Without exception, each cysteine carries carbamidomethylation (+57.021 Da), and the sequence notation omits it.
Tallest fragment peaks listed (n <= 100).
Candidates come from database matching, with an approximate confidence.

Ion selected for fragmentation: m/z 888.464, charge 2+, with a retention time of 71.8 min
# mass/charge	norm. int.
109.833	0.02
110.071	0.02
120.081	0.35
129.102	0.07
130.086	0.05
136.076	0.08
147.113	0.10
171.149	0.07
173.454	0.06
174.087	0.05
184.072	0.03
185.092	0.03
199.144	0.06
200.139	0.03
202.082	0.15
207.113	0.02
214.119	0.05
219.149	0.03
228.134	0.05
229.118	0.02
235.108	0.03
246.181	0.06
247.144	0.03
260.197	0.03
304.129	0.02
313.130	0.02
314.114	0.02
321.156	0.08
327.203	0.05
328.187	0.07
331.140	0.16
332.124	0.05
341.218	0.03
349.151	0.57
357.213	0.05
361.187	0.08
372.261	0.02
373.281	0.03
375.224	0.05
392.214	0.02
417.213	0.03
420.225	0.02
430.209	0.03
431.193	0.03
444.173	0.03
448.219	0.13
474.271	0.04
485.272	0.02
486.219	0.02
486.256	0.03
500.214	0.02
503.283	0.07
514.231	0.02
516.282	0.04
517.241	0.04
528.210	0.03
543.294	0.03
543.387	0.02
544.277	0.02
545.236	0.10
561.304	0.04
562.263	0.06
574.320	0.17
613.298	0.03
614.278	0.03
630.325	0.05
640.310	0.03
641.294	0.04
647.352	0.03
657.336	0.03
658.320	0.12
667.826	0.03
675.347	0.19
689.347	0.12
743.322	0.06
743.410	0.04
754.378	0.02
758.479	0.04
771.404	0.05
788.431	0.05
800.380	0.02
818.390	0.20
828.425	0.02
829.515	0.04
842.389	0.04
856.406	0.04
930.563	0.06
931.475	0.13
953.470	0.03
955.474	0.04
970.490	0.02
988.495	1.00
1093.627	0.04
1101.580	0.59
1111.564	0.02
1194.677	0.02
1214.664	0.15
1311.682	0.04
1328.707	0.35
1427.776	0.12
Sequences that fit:
- NSFVNLLGLEDAQEVK	high
Modified residues: none
Formula: C78H126N20O27
Share of listed intensity explained: 80%
Bonds covered: 14 of 15
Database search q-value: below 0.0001
Source protein: Farnesyl diphosphate synthase (ispA, A0AA86ANC0)
Observed mass: 1774.913 Da
Fragment matches: {"120.081": "F immonium", "129.102": "y1-H2O", "130.086": "y1-NH3", "147.113": "y1", "174.087": "a2", "184.072": "b2-H2O", "200.139": "internal-NL-CO", "202.082": "b2", "207.113": "internal-SF-CO", "214.119": "internal-VN", "219.149": "internal-FV-CO", "228.134": "internal-NL", "229.118": "internal-EV", "235.108": "internal-SF", "246.181": "y2", "247.144": "internal-FV", "321.156": "a3", "327.203": "internal-VNL", "331.140": "b3-H2O", "332.124": "b3-NH3", "341.218": "internal-NLL", "349.151": "b3", "357.213": "y3-H2O", "361.187": "internal-FVN", "375.224": "y3", "420.225": "a4", "430.209": "b4-H2O", "431.193": "b4-NH3", "444.173": "internal-EDAQ", "448.219": "b4", "474.271": "internal-FVNL", "485.272": "y4-H2O", "486.256": "y4-NH3", "503.283": "y4", "545.236": "b5-NH3", "562.263": "b5", "574.320": "y5", "647.352": "a6", "657.336": "b6-H2O", "658.320": "b6-NH3", "675.347": "b6", "689.347": "y6", "771.404": "b7-NH3", "788.431": "b7", "800.380": "y7-H2O", "818.390": "y7", "828.425": "b8-NH3", "931.475": "y8", "970.490": "y9-H2O", "988.495": "y9", "1101.580": "y10", "1214.664": "y11", "1311.682": "y12-NH3", "1328.707": "y12", "1427.776": "y13"}

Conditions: Species in the dataset: Sulfurospirillum multivorans and Sulfurospirillum cavolei NBRC 109482. Proteomics of Sulfurospirillum multivorans and Sulfurospirillum cavolei to study fermentative hydrogen production. Cells were grown on pyruvate alone (fermentation) or pyruvate with fumarate as electron acceptor (respiration), and their proteomes were compared to identify the hydrogenase and enzymes involved in fermentation. Sample conditions: material: cells; extract: crude extract, short SDS gel cleanup. Digest: trypsin. The mass spectrometer used was Orbitrap Fusion, with HCD as the fragmentation method.